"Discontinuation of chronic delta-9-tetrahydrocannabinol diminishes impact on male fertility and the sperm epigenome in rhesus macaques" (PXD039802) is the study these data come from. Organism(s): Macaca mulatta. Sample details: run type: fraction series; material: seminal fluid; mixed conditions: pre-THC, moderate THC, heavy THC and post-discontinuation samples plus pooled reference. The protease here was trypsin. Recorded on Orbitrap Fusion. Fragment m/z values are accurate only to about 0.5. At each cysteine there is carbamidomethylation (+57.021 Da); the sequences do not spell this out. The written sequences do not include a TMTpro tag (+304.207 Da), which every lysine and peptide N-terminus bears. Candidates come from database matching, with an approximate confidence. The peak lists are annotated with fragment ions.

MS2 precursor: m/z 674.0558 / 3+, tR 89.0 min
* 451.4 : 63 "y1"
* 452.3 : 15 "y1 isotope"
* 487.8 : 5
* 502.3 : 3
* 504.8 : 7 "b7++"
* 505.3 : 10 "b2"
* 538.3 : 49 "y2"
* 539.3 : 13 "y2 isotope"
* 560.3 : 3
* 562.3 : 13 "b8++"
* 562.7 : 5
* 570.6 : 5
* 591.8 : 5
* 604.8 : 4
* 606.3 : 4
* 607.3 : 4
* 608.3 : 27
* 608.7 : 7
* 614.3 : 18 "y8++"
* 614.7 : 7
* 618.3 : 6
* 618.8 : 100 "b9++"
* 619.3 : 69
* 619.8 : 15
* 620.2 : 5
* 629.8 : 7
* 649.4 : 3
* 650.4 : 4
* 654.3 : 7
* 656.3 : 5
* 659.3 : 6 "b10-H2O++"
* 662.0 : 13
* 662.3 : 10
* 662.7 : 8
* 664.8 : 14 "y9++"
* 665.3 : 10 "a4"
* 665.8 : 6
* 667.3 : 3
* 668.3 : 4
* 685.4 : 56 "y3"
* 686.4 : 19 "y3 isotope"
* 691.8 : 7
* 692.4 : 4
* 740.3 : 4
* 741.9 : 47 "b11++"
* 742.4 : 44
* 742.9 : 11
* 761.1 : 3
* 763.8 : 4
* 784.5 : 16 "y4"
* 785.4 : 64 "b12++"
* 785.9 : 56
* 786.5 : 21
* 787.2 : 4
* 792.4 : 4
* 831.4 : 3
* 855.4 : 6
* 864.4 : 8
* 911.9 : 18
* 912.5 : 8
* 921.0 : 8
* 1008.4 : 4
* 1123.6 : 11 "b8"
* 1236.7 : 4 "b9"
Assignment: TVTSTDVDIVFSK [firm, 99%]
PTMs: only the fixed ones
Backbone bonds with an ion: 9 of 12
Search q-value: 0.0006
Source protein: Tubulin polymerization promoting protein family member 2 (TPPP2, F7GL65)
Protein positions: 44-56
Taxon: Macaca mulatta
Neutral mass: 2019.146 Da